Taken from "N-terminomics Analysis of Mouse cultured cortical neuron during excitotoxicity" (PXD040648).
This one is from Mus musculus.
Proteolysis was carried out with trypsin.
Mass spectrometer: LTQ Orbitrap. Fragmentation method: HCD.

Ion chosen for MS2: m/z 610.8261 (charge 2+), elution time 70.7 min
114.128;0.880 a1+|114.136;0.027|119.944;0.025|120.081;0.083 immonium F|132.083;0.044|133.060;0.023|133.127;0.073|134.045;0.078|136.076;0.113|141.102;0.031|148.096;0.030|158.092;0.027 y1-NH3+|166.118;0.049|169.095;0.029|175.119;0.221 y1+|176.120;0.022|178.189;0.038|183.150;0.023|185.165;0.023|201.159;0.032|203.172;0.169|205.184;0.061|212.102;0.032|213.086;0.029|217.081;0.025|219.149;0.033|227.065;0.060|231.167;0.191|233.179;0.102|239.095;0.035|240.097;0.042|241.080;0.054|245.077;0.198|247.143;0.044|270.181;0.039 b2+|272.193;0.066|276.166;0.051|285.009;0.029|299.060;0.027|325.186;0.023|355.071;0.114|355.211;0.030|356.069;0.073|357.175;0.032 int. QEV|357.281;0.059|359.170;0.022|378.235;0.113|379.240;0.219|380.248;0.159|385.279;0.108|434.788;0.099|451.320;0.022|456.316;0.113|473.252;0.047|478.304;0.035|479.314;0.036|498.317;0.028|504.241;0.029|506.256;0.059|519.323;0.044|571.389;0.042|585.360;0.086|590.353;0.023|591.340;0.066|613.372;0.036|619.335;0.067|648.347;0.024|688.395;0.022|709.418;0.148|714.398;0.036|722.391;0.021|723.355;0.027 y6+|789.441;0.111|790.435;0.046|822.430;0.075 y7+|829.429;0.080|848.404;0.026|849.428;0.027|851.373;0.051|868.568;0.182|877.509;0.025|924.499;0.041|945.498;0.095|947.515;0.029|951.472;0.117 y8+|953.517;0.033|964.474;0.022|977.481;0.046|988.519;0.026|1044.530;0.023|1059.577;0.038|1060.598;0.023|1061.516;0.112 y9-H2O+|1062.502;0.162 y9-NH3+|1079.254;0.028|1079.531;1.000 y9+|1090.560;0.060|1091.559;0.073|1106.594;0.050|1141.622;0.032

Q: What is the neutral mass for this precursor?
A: 1219.638 Da, calculated as (m/z − 1.00728) × 2.

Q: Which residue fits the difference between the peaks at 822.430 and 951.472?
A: The gap equals 129.042 and corresponds to glutamate (E), which has a residue mass of 129.043.

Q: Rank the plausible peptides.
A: [Dimethyl]-LQEVFGC[Carbamidomethyl]AIR
Probability correct: 90%

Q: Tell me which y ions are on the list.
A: y1, y6, y7, y8 and y9.

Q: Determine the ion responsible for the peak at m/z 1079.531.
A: At m/z 1079.531 the ion is y9+, which denotes the last 9 residues (QEVFGCAIR), charge 1+.

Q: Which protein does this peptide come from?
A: Arginine--tRNA ligase, cytoplasmic (Rars1, Q9D0I9), residues 80 to 89.